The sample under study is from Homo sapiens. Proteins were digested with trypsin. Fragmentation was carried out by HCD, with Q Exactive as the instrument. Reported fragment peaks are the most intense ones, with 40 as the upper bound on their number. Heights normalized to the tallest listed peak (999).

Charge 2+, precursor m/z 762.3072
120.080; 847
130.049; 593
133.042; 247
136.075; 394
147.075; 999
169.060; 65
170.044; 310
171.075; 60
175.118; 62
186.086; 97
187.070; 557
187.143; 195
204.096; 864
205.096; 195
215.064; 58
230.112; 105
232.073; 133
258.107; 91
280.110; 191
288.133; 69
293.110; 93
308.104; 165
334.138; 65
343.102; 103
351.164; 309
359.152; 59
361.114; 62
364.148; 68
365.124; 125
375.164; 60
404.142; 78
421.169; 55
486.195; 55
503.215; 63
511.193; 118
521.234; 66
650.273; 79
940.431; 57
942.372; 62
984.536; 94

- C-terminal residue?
  Glutamine, Q.

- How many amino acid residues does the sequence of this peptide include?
  It contains 13 residues.

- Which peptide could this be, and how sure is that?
  FGSTQEYEAC[Carbamidomethyl]FGQ (prob. 0.99)

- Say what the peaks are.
  imm. F	120.080
y1-NH3	130.049
imm. C(cam)	133.042
imm. Y	136.075
y1	147.075
y2-H2O	186.086
y2-NH3	187.070
y2	204.096
b2	205.096
TQ internal	230.112
AC[Carbamidomethyl] internal	232.073
QE internal	258.107
C[Carbamidomethyl]F-CO internal	280.110
EY internal	293.110
C[Carbamidomethyl]F internal	308.104
y3-NH3	334.138
EAC[Carbamidomethyl]-H2O internal	343.102
y3	351.164
TQE internal	359.152
EAC[Carbamidomethyl] internal	361.114
YEA internal	364.148
C[Carbamidomethyl]FG internal	365.124
b4-H2O	375.164
QEY internal	421.169
y4	511.193
b5	521.234
b6	650.273
b8	942.372

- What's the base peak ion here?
  That's y1 at m/z 147.075, in other words the last residue (Q), charge 1+.

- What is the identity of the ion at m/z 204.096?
  m/z 204.096 is due to y2, that is, the last 2 residues (GQ), charge 1+.

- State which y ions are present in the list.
  y1, y2, y3 and y4.